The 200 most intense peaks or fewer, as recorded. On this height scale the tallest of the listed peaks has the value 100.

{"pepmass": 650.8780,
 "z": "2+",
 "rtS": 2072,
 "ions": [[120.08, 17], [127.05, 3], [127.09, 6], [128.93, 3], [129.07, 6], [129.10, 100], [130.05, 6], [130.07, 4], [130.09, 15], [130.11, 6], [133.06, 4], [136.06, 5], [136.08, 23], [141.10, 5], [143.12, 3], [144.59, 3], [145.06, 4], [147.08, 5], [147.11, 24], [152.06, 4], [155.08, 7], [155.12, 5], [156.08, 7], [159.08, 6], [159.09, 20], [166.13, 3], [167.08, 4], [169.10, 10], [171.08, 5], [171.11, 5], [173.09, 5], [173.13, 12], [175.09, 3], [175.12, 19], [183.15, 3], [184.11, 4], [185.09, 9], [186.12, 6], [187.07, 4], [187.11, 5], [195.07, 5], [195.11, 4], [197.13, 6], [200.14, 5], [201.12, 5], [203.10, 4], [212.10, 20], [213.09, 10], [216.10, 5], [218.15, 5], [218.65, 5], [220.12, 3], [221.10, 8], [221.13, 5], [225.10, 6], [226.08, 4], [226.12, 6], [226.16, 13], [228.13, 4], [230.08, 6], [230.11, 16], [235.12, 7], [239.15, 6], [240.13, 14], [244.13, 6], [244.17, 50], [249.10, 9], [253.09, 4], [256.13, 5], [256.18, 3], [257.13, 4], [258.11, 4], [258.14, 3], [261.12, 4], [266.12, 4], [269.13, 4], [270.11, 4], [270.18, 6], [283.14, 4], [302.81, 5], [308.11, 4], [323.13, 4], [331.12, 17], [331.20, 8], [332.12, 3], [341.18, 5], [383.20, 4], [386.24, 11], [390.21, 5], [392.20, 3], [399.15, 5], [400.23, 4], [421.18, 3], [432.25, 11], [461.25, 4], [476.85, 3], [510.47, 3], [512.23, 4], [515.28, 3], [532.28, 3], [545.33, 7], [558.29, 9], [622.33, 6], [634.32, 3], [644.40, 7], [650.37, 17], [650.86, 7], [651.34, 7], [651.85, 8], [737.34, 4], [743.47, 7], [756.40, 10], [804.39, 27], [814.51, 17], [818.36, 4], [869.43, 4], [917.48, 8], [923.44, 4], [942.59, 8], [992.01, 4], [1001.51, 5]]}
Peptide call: (ac)-STQKAVVITSPK, probability 0.99
Calculated monoisotopic mass: 1299.7398 Da
Bonds covered: 10 of 11
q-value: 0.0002
Measured neutral mass: 1299.741 Da
Peak assignments: {"129.10": "y1-18", "130.05": "b1", "130.09": "y1-17", "147.11": "y1", "203.10": "a2", "213.09": "b2-18", "226.16": "y2-18", "244.17": "y2", "270.18": "internal-AVV", "331.20": "y3", "432.25": "y4", "545.33": "y5", "558.29": "b5", "644.40": "y6", "743.47": "y7", "814.51": "y8", "942.59": "y9"}

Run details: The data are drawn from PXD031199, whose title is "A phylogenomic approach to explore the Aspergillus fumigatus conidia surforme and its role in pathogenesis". Conditions of this sample: material: conidial surface peptides (trypsin shaving); medium: potato dextrose agar. Cleaved with trypsin. The spectra were recorded on Q Exactive HF.